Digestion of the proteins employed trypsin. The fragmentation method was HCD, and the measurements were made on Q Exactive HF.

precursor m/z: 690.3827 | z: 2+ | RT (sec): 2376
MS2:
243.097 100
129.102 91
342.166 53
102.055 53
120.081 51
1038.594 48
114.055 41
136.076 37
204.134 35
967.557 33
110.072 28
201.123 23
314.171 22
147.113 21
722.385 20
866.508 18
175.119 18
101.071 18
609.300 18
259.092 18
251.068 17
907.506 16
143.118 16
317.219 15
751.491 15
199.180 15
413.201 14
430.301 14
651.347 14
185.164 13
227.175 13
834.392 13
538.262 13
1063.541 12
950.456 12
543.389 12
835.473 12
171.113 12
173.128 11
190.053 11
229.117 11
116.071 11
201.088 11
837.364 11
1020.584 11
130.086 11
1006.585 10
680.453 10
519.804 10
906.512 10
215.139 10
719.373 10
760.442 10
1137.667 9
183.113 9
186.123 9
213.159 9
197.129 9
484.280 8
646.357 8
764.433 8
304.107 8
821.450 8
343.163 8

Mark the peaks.
y1 +K (147.113), y2 +G (204.134), y3 +L (317.219), y4 +L (430.301), y5 +L (543.389), y6 +H (680.453), y7 +A (751.491), y8 +D (866.508), y9 +T (967.557), y9²⁺ (484.280), y10 +A (1038.594), y10²⁺ (519.804), y11 +V (1137.667), b1 +(ac)-A (114.055), b2 +E (243.097), b3 +V (342.166), b4 +A (413.201), b8 (837.364), b9 +L (950.456), b10 +L (1063.541), y1-H2O (129.102), y1-NH3 (130.086), y2-H2O (186.123), y10-H2O (1020.584), a3 (314.171), VA-CO internal (143.118), VA internal (171.113), LL-CO internal (199.180), EV-CO internal (201.123), LL internal (227.175), EV internal (229.117), imm E (102.055), imm H (110.072)

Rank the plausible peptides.
(ac)-AEVATDAHLLLGK (99%)